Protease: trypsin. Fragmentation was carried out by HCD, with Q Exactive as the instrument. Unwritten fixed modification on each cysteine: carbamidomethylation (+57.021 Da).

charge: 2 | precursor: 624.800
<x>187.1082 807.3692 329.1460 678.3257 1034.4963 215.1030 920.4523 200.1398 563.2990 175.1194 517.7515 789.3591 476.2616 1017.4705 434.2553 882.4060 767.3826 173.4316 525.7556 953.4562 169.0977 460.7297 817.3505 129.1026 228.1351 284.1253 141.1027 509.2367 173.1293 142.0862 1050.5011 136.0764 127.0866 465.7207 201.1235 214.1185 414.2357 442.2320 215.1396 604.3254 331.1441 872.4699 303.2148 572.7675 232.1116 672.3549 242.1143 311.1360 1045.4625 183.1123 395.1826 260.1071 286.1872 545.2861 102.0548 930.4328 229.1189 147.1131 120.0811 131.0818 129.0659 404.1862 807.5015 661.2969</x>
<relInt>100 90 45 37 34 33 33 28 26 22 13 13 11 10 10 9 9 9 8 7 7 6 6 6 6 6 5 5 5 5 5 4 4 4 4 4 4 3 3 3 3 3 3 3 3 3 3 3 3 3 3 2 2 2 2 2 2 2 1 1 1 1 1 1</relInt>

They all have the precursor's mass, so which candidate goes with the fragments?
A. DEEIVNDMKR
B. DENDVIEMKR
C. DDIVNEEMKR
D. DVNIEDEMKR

The answer is DVNIEDEMKR, option D. b and y ions matched: 3 for A, 4 for B, 4 for C and 14 for D.

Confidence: 0.99
Assignments:
immonium E	102.0548
y1	175.1194
a2	187.1082
internal NI-CO	200.1398
internal VN	214.1185
b2	215.1030
internal NI	228.1351
y2-NH3	286.1872
y2	303.2148
b3-H2O	311.1360
b3	329.1460
y6-H2O++	395.1826
y6++	404.1862
a4	414.2357
y3	434.2553
b4	442.2320
y7++	460.7297
y8-NH3++	509.2367
y8++	517.7515
y4-H2O	545.2861
y4	563.2990
y5-NH3	661.2969
y5	678.3257
y6-H2O	789.3591
y6	807.3692
y7	920.4523
y8-NH3	1017.4705
y8	1034.4963